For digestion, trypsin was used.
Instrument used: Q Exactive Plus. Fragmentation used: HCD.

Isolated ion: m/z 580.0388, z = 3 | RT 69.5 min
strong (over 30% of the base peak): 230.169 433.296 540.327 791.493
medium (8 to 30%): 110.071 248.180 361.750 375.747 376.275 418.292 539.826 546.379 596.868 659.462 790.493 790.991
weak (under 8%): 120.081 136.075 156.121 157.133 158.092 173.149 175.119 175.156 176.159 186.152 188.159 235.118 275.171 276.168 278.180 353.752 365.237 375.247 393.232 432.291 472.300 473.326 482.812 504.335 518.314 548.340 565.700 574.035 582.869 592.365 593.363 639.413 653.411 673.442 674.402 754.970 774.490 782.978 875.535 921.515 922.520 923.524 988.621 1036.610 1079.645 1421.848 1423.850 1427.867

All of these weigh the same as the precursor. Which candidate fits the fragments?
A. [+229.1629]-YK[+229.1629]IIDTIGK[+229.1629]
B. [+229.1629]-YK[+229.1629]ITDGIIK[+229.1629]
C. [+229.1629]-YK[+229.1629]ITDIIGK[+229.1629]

C
How many b and y ions does each candidate match? 11 for A, 12 for B and 16 for C.

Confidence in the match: 0.99
Annotated peaks: 376.275 = y1; 433.296 = y2; 546.379 = y3; 659.462 = y4; 774.490 = y5; 875.535 = y6; 988.621 = y7; 673.442 = y8 2+; 393.232 = b1; 375.747 = b2 2+; 432.291 = b3 2+; 482.812 = b4 2+; 1079.645 = b5; 540.327 = b5 2+; 596.868 = b6 2+; 653.411 = b7 2+; 365.237 = a1; 574.035 = precursor-H2O 3+; 136.075 = immonium Y; 230.169 = intact tag